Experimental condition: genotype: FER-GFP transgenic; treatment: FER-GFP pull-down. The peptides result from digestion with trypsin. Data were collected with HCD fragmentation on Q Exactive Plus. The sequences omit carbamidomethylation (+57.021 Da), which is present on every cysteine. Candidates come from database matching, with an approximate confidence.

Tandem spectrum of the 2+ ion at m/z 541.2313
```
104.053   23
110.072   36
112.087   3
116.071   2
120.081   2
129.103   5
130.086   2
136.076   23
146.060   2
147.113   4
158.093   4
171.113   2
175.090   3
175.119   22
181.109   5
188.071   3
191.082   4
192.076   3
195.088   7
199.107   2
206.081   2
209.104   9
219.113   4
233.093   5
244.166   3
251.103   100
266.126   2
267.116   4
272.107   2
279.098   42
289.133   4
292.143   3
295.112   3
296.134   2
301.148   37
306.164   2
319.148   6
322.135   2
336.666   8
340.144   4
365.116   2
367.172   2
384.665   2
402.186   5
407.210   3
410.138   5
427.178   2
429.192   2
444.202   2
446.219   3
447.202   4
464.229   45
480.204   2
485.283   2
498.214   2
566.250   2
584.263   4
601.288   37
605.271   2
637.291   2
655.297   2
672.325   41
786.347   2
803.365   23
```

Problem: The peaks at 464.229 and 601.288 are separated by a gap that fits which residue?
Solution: The distance between the peaks is 137.059, which fits the residue mass of histidine (H), 137.059.

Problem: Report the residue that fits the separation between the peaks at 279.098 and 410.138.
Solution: Difference 131.040, in line with methionine (M) (residue mass 131.040).

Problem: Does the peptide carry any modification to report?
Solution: Modifications to report: none.

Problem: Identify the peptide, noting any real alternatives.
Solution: DYMAHGTMR
Confidence in the match: 0.99
Competing matches: none close

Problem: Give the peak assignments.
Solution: a2 at 251.103, y4 at 464.229, b2 at 279.098, y6 at 672.325, y5 at 601.288, y5++ at 301.148, imm H at 110.072, imm M at 104.053, imm Y at 136.076, y7 at 803.365, y1 at 175.119, internal AH at 209.104, y6++ at 336.666, internal HG at 195.088, y7++ at 402.186, b3 at 410.138, internal AH-CO at 181.109, y2-NH3 at 289.133, y5-NH3 at 584.263, y1-NH3 at 158.093, internal YM-CO at 267.116, internal MAH at 340.144, y4-NH3 at 447.202, y3 at 407.210, imm R-NH3 at 112.087, y5-H2O++ at 292.143, y4-H2O at 446.219, internal YM at 295.112, internal AHG at 266.126, internal HGT at 296.134, internal HGTM at 427.178, y6-NH3 at 655.297, internal AHGT at 367.172

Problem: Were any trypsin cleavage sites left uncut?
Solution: None.

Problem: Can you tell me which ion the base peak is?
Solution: m/z 251.103 is assigned as a2, that is, the first 2 residues (DY), charge 1+, minus CO.

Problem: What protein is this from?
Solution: Receptor-like protein kinase FERONIA (FER, Q9SCZ4), residues 611 to 619 (not unique: other genes encoding it, 5).

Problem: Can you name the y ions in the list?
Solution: y1, y3, y4, y5, y6 and y7.